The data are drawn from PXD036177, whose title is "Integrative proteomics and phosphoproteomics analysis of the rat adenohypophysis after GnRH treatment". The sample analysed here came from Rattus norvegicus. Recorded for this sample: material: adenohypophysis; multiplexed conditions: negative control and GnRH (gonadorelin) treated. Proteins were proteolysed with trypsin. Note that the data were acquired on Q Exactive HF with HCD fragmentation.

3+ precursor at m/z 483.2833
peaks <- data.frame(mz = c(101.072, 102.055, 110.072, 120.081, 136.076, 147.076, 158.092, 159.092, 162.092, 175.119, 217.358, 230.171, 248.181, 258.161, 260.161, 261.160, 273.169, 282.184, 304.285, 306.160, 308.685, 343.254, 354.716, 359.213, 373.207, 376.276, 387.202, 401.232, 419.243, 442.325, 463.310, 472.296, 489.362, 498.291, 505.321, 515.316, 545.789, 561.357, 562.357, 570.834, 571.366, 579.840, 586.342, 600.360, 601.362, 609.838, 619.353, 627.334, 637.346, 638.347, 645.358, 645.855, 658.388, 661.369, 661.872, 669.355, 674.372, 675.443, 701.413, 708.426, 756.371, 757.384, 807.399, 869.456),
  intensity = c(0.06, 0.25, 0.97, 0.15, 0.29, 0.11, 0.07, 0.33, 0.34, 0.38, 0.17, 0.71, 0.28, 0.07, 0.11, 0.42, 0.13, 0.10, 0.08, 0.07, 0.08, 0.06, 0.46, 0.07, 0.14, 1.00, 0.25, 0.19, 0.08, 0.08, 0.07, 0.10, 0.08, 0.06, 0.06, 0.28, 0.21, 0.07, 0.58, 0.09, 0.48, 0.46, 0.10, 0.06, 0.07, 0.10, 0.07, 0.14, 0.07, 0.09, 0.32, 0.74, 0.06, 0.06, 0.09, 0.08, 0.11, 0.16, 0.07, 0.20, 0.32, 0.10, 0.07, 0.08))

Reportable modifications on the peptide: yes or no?
Yes; a TMT 6/10/11-plex tag on the N-terminus and a TMT 6/10/11-plex tag on K7.

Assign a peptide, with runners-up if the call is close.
{"[TMT6plex]-EREELWK[TMT6plex]": "firm, 99%"}

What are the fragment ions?
376.276 → y1 +K[TMT6plex]
562.357 → y2 +W
675.443 → y3 +L
359.213 → b1 +[TMT6plex]-E
515.316 → b2 +R
258.161 → b2 2+
387.202 → b4 2+ +EE
273.169 → y2-NH3 2+
498.291 → b2-NH3
627.334 → b3-NH3
756.371 → b4-NH3
869.456 → b5-NH3
102.055 → E immonium
159.092 → W immonium
230.171 → whole tag

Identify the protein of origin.
Serine/threonine-protein phosphatase 2A 56 kDa regulatory subunit (Ppp2r5e, A0ABK0LBC2), residues 442 to 448 (other genes whose proteins hold it: 1).

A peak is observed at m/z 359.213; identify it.
mz=359.213; ion=b1; description=the first residue (E), charge 1+

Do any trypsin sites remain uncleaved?
1 in total, after R2.